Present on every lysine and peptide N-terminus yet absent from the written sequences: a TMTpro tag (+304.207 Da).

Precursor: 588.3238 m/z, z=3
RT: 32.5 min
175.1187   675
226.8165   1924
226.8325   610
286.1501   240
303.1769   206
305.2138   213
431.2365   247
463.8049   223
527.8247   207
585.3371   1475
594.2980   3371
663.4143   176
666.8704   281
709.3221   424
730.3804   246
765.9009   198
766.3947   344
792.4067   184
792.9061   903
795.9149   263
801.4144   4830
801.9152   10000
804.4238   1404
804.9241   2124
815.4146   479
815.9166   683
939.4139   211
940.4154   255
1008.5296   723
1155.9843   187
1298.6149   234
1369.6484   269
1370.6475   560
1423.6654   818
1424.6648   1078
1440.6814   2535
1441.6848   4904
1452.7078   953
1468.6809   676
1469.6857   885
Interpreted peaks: y1 at 175.1187, y3 at 303.1769, y4 at 431.2365, y5 at 594.2980, y6 at 709.3221, y8 at 939.4139, b4(2+) at 527.8247, b5(2+) at 585.3371, b6(2+) at 666.8704, y3-NH3 at 286.1501, intact tag at 305.2138
Call: SKTEDYQGAR
ID confidence: near certain, 99%
Modified residues: only the fixed ones
Monoisotopic mass: 1761.9507 Da
Precursor mass error: -0.6 ppm
Matched intensity: 16%
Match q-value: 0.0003
Protein match: Secreted protein (Bd0170, Q6MRB9)
Protein positions: 91-100
Measured neutral mass: 1761.950 Da
Residues the ladder does not order: S1-K2, T3-E4, G8-A9

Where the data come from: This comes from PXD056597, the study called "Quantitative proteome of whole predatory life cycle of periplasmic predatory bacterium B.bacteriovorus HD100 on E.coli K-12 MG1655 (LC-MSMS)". The biological material was derived from Bdellovibrio bacteriovorus HD100. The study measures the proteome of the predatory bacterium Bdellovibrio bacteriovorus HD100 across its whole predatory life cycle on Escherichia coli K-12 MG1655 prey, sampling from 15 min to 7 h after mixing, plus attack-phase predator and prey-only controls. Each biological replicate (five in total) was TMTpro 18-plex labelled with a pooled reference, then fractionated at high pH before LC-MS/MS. Experimental condition: strain: HD100 and K-12 MG1655; material: cell pellet; genotype: wild type; medium: Ca/HEPES buffer. Peptides were produced with trypsin as the protease. Source instrument: Orbitrap Fusion Lumos.